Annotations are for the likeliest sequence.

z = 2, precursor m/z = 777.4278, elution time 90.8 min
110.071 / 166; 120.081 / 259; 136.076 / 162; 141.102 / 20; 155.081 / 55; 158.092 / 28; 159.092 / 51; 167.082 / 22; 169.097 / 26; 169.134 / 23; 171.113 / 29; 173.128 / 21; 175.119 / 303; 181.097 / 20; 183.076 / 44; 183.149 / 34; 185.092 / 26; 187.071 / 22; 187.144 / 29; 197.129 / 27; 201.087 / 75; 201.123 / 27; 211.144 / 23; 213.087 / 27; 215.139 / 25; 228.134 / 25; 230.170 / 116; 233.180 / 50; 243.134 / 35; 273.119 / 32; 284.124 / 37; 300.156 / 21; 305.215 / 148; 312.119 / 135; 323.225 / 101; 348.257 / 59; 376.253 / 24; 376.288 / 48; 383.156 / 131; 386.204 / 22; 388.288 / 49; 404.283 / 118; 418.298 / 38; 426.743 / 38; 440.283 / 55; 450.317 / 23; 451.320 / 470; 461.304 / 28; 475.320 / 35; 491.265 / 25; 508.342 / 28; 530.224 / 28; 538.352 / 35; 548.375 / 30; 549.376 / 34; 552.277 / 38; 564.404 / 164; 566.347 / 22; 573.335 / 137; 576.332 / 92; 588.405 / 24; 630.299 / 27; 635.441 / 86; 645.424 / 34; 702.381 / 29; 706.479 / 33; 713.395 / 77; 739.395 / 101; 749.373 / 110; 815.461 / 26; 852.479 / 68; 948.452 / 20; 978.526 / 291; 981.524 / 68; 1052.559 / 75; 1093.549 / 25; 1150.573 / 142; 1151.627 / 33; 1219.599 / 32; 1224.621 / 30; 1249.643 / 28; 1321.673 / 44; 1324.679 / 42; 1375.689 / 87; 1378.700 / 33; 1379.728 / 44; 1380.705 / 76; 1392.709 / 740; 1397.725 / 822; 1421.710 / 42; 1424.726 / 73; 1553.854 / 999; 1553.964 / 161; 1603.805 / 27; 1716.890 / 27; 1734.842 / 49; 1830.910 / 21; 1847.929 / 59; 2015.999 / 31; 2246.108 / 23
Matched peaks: 175.119 y(1); 573.335 y(5); 702.381 y(6); 815.461 y(7); 978.526 y(8); 1093.549 y(9); 1150.573 y(10); 404.283 b(1); 461.304 b(2); 576.332 b(3); 739.395 b(4); 852.479 b(5); 981.524 b(6); 1052.559 b(7); 1151.627 b(8); 1379.728 b(10); 158.092 y(1)-NH3; 273.119 y(2)-NH3; 386.204 y(3)-NH3; 376.288 a(1); 1553.854 precursor; 300.156 int. EAV; 136.076 immonium Y; 305.215 intact tag
Hits:
- [TMTpro]-VGDYIEAVLDR (high)
Modifications: a TMTpro tag on the N-terminus; Calculated monoisotopic mass: 1552.8422 Da; Explained intensity: 35%; Cleavages seen: 9 of 10; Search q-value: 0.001; Protein: Glycogen phosphorylase, brain form (Pygb, P53534); Location: 260-270; Species: Rattus norvegicus; Residues whose order the peaks leave open: L9-D10

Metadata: The specimen is from Rattus norvegicus. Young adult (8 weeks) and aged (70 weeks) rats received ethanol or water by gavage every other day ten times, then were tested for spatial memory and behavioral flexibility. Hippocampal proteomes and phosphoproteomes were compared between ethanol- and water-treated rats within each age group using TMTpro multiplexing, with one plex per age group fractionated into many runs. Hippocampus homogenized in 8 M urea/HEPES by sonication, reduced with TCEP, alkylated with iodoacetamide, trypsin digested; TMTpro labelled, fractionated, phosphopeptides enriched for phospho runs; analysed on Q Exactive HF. Conditions of this sample: material: hippocampus; time: young adult (8 weeks old at start); tmt mix: ethanol gavage and water gavage rats; fraction: 22. Protease for the digest: trypsin. The data come from Q Exactive HF.